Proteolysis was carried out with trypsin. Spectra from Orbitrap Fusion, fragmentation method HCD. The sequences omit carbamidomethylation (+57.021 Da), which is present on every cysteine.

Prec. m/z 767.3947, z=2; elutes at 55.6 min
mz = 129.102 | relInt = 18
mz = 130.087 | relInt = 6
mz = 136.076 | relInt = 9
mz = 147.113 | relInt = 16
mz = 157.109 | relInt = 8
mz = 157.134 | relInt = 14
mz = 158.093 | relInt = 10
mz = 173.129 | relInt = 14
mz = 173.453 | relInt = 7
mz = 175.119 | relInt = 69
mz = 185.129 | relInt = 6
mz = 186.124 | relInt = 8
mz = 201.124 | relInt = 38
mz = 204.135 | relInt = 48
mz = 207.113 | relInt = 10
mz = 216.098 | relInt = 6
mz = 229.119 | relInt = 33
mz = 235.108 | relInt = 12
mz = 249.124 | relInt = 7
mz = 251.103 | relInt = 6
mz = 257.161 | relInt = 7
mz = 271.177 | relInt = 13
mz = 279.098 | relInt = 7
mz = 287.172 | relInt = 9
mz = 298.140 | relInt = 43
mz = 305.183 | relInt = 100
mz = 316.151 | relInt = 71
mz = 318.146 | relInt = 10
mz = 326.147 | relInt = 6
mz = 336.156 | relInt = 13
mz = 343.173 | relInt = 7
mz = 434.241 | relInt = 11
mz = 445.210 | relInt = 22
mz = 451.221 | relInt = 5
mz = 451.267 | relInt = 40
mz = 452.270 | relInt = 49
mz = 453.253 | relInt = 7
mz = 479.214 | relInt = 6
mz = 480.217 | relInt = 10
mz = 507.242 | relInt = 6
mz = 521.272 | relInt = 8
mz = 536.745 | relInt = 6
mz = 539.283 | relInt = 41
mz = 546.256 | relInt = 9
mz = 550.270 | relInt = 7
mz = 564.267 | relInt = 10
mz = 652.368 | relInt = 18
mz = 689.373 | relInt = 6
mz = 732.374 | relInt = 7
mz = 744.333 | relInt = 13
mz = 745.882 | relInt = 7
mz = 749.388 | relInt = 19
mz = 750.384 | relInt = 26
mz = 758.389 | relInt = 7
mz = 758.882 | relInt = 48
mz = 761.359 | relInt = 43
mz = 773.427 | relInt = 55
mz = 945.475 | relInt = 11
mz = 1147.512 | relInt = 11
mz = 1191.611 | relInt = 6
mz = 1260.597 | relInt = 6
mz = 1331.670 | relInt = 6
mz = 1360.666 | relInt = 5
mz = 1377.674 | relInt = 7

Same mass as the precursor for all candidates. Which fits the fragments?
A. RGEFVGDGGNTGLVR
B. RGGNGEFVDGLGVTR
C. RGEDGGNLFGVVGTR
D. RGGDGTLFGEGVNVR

RGEFVGDGGNTGLVR, option A.

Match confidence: 0.99
Assignments: y(1)-H2O 157.109 | y(1)-NH3 158.093 | y(1) 175.119 | y(2)-NH3 257.161 | b(3)-NH3 326.147 | b(3) 343.173 | b(11)-H2O^2 536.745 | b(7)-NH3 744.333 | precursor-H2O^2 758.389 | precursor-NH3^2 758.882 | b(7) 761.359 | y(8) 773.427 | y(10) 945.475 | b(12) 1147.512 | y(12) 1191.611 | b(13) 1260.597 | y(14) 1377.674